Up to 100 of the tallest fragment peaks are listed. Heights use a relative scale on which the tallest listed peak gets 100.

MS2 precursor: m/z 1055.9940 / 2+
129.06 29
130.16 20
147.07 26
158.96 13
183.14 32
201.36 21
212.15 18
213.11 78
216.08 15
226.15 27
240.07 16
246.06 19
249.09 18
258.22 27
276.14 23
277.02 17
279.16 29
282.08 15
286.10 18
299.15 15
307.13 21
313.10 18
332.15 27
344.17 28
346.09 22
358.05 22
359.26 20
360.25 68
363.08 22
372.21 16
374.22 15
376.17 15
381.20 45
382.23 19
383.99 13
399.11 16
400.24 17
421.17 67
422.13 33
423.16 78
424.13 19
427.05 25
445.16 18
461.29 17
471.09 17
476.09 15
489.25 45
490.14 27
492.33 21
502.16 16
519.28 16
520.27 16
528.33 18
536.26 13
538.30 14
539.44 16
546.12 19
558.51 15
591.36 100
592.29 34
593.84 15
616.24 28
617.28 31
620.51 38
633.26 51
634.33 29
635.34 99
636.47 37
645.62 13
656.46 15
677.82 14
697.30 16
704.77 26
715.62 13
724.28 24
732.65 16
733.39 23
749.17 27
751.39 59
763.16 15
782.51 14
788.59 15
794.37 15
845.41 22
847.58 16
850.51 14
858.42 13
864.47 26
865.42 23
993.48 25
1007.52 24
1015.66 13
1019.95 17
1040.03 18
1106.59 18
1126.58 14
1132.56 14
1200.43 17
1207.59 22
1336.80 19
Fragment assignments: y1 = 147.07, y2 = 276.14, y3 = 363.08, y4 = 492.33, y5 = 620.51, y6 = 751.39, y7 = 864.47, y8 = 993.48, y9 = 1106.59, y10 = 1207.59, y11 = 1336.80, b4 = 445.16, b5 = 546.12, y1-18 = 129.06, b2-18 = 226.15, b3-18 = 313.10, b4-18 = 427.05, b5-18 = 528.33, a2 = 216.08
Likeliest peptide: [Acetyl]-SNSNTTQETLEIMKESEK - near certain, 99%
Modifications: acetylation on the N-terminus | Elemental formula: C85H143N23O37S | Mass error: -0.1 ppm | Intensity explained: 19% | Bonds covered: 13 of 17 | Neutral mass: 2109.973 Da | Order taken from the database: S1-N4, T6-Q7

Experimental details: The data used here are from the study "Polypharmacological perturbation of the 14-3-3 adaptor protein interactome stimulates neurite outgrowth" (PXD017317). Sample: Rattus norvegicus. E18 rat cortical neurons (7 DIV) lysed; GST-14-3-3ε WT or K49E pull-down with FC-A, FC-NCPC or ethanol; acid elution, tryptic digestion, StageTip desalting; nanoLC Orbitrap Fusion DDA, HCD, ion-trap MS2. The enzyme used for digestion was trypsin. The measurements were made on Orbitrap Fusion. Low-resolution MS/MS; allow 0.5 m/z on fragment masses.